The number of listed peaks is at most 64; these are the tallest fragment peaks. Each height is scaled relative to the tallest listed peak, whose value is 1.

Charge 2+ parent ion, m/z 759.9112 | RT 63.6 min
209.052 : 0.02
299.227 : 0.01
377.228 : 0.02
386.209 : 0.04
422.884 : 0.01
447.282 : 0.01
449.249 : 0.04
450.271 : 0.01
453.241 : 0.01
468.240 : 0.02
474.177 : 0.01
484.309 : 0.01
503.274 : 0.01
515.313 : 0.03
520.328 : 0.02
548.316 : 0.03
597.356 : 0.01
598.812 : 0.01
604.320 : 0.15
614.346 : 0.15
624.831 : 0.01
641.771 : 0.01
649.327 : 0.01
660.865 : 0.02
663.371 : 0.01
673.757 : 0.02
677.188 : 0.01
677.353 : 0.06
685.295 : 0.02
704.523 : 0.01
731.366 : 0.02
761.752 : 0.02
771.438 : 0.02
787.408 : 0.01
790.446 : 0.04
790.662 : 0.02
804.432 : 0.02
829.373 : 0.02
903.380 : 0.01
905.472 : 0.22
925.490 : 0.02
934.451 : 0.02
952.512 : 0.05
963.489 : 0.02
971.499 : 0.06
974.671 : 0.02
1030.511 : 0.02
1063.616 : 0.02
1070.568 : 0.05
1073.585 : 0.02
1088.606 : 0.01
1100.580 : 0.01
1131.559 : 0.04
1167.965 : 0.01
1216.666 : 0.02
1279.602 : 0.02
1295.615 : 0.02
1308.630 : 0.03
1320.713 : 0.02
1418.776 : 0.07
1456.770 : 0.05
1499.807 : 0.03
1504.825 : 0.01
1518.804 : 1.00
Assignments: [(614.35, "y5"), (971.50, "y8 +EID"), (1070.57, "y9 +V"), (604.32, "y10(2+) +H"), (1320.71, "y11 +L"), (660.87, "y11(2+)"), (449.25, "b4"), (548.32, "b5 +V"), (677.35, "b6 +E"), (790.45, "b7 +I"), (905.47, "b8 +D"), (453.24, "b8(2+)"), (1131.56, "b10 +PE"), (1518.80, "parent"), (468.24, "int(PEIQ)")]
Sequences that fit:
* TPLHVEIDPEIQK 0.99
PTMs: none | Elemental formula: C68H111N17O22 | Error: -0.7 ppm | Share of listed intensity explained: 66% | Cleavages seen: 8 of 12 | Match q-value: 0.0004

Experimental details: This sample is of Homo sapiens origin. Experimental condition: material: esophageal biopsy. The peptides result from digestion with trypsin. The mass spectrometer was timsTOF Pro 2.